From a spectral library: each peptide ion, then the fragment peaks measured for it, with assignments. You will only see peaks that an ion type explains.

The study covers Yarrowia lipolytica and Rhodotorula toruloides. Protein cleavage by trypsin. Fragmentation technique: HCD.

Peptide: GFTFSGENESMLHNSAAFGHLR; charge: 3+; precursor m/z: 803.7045
(110.071 2%) (imm(H))
(120.080 11%) (imm(F))
(175.119 3%) (y1)
(177.101 16%) (a2)
(205.096 9%) (b2)
(221.127 12%) (internal-FT-CO)
(249.122 4%) (internal-FT)
(288.133 10%) (b3-H2O)
(306.143 12%) (b3)
(435.199 4%) (b4-H2O)
(482.283 4%) (y4)
(522.229 2%) (b5-H2O)
(555.279 5%) (y10++)
(611.826 3%) (y11++)
(629.348 4%) (y5)
(677.351 2%) (y12++)
(700.383 4%) (y6)
(701.997 4%) (y19+++)
(720.862 8%) (y13++)
(735.676 4%) (y20+++)
(771.424 3%) (y7)
(785.385 4%) (y14++)
(797.702 13%) (prec-H2O+++)
(833.882 3%) (y15-NH3++)
(842.405 15%) (y15++)
(858.456 7%) (y8)
(906.925 9%) (y16++)
(926.433 3%) (y17-H2O++)
(926.921 6%) (y17-NH3++)
(935.434 49%) (y17++)
(969.946 6%) (y18-H2O++)
(972.500 11%) (y9)
(978.951 100%) (y18++)
(1043.482 4%) (y19-H2O++)
(1043.969 5%) (y19-NH3++)
(1052.485 44%) (y19++)
(1094.009 3%) (y20-H2O++)
(1103.010 26%) (y20++)
(1109.554 11%) (y10)
(1222.648 5%) (y11)
(1440.698 2%) (y13)
Conf.: confident, 99%

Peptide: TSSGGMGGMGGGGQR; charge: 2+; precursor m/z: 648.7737
(531.264 34%) (y6)
(719.331 31%) (y8)
(776.344 100%) (y9)
(907.377 41%) (y10)
(964.421 36%) (y11)
(1021.418 46%) (y12)
(1108.459 53%) (y13)
Conf.: confident, 99%

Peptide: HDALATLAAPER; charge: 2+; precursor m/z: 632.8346
(110.070 64%) (imm(H))
(175.118 10%) (y1)
(235.081 6%) (b2-H2O)
(253.092 75%) (b2)
(306.119 23%) (b3-H2O)
(324.130 30%) (b3)
(384.187 10%) (y3-NH3)
(401.213 9%) (y3)
(409.219 12%) (a4)
(437.213 30%) (b4)
(472.250 11%) (y4)
(508.250 20%) (b5)
(543.288 22%) (y5)
(591.288 5%) (b6-H2O)
(609.297 6%) (b6)
(623.830 32%) (prec-H2O++)
(656.372 15%) (y6)
(704.367 5%) (b7-H2O)
(722.382 8%) (b7)
(757.419 49%) (y7)
(793.416 7%) (b8)
(828.456 72%) (y8)
(864.458 6%) (b9)
(941.540 44%) (y9)
(1012.576 100%) (y10)
(1127.603 83%) (y11)
Conf.: confident, 99%